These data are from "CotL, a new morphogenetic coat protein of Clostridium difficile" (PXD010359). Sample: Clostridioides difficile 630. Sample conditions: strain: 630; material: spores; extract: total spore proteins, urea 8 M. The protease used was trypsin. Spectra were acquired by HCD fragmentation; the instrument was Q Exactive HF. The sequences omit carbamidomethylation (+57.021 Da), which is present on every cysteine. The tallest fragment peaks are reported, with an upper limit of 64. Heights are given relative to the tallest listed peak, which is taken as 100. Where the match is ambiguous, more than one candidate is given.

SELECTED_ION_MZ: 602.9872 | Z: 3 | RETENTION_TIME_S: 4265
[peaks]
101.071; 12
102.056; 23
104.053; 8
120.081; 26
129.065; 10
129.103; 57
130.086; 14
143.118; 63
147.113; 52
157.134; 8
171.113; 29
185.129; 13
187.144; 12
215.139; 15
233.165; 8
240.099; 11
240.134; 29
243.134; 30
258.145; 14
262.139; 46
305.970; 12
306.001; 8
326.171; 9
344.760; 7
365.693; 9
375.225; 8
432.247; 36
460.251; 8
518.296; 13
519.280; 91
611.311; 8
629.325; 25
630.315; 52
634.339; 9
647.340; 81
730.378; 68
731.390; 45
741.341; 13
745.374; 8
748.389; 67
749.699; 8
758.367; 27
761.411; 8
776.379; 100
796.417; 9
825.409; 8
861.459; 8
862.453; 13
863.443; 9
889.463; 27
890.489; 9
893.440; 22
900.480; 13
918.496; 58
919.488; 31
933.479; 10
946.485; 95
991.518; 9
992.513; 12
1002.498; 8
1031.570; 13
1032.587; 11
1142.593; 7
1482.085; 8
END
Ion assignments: 147.113 = y1 +K; 262.139 = y2 +D; 375.225 = y3 +L; 432.247 = y4 +G; 519.280 = y5 +S; 776.379 = y7 +EQ; 889.463 = y8 +L; 946.485 = y9 +G; 258.145 = b2 +KE; 518.296 = b4 +FL; 647.340 = b5 +E; 748.389 = b6 +T; 918.496 = b8 +LG; 1031.570 = b9 +L; 129.103 = y1-H2O; 130.086 = y1-NH3; 758.367 = y7-H2O; 240.134 = b2-H2O; 629.325 = b5-H2O; 630.315 = b5-NH3; 730.378 = b6-H2O; 365.693 = b6-H2O²⁺; 900.480 = b8-H2O; 143.118 = int(LG-CO); 171.113 = int(LG); 187.144 = int(TL-CO); 215.139 = int(TL); 243.134 = int(LE); 101.071 = immonium Q; 102.056 = immonium E; 120.081 = immonium F
Candidate: KEFLETLGLEQSGLDK
Estimated confidence: high, 99%
Modifications: none
Chemical formula: C80H131N19O28
Mass error: -0.7 ppm
Bond coverage: 12 of 15
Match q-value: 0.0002
Protein's organism: Clostridioides difficile
Stretches of unproven order: K1-E2, F3-L4, E10-Q11